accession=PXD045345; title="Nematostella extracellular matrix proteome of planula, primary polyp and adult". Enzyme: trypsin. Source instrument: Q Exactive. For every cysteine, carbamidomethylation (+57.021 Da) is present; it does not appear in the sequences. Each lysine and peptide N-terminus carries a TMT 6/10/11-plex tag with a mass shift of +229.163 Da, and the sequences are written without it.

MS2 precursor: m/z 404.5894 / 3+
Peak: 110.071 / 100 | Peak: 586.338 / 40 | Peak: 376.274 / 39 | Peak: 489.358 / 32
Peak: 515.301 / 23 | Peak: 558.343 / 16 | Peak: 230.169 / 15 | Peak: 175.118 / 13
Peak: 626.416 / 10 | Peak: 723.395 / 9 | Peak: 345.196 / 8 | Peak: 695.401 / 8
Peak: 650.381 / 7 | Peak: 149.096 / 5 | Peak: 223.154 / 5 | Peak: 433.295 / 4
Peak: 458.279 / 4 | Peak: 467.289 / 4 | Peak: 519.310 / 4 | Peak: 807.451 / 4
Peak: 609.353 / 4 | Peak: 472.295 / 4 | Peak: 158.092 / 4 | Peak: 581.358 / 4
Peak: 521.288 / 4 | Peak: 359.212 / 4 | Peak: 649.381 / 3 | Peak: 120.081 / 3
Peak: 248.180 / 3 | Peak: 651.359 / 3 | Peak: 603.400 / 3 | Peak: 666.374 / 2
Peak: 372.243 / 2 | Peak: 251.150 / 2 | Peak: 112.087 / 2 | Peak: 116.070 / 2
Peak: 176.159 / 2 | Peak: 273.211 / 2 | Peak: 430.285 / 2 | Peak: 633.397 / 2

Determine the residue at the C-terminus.
Lysine, written K.

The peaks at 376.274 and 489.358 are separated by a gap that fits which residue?
For a gap of 113.084, the match is leucine or isoleucine (L/I), with residue mass 113.084.

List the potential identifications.
DLGAHIK
Posterior probability: 0.99

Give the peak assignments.
110.071,immonium H
586.338,b4
376.274,y1
489.358,y2
515.301,b3
558.343,a4
230.169,tag ion
626.416,y3
723.395,b5
345.196,b1
695.401,a5
223.154,HI-CO internal
458.279,b2
251.150,HI internal
430.285,a2

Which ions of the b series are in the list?
b1, b2, b3, b4 and b5.

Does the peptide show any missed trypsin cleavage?
No.

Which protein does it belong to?
Mitochondrial nucleoid factor 1 (NEMVEDRAFT_v1g246906, A7SR97), residues 33 to 39.